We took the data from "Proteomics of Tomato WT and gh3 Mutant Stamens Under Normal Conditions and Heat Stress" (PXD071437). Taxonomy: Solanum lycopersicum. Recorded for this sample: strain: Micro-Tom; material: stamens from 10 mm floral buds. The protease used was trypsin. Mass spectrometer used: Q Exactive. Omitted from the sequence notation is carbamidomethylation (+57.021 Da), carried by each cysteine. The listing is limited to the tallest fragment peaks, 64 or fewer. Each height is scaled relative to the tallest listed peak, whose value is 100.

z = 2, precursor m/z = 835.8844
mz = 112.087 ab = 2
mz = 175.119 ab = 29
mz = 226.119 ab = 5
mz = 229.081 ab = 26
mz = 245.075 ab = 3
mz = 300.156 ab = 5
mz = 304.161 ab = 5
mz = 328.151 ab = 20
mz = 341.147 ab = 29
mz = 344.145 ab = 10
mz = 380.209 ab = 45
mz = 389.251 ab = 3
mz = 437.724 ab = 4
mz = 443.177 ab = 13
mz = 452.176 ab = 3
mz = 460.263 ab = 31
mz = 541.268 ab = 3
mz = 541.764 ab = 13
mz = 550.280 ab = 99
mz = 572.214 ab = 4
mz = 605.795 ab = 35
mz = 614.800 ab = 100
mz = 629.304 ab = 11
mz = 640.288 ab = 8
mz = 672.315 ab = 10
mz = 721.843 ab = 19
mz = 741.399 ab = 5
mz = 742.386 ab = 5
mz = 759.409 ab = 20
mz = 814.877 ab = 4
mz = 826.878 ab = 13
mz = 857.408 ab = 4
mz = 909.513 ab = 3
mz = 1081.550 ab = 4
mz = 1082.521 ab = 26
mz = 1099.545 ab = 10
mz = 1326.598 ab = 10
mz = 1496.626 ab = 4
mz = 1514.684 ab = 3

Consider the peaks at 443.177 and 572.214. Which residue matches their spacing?
A difference of 129.037 is observed; it matches glutamate (E), residue mass 129.043.

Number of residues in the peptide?
Number of residues: 14.

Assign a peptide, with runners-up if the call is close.
[Acetyl]-GEVDEPQDIADRER - 99%

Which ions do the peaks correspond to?
y1+: 175.12
y2+: 304.16
y3+: 460.26
y6+: 759.41
y7++: 437.72
y9+: 1099.55
y9++: 550.28
y10++: 614.80
y11++: 672.32
y12++: 721.84
b2+: 229.08
b3+: 328.15
b4+: 443.18
b5+: 572.21
b13+: 1496.63
y5-NH3+: 629.30
y6-H2O+: 741.40
y6-NH3+: 742.39
y7-NH3+: 857.41
y9-H2O+: 1081.55
y9-NH3+: 1082.52
y9-H2O++: 541.27
y9-NH3++: 541.76
y10-H2O++: 605.80
y11-NH3+: 1326.60
a3+: 300.16
precursor-H2O++: 826.88
internal-PQ: 226.12
internal-DE: 245.08
internal-PQD: 341.15
internal-EVD: 344.15
R-NH3 immonium: 112.09

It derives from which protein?
EF-hand domain-containing protein (LOC101252843, A0A3Q7F0Y7), residues 2 to 15.

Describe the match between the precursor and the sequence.
Theory gives m/z 835.8845; the error is then -0.1 ppm.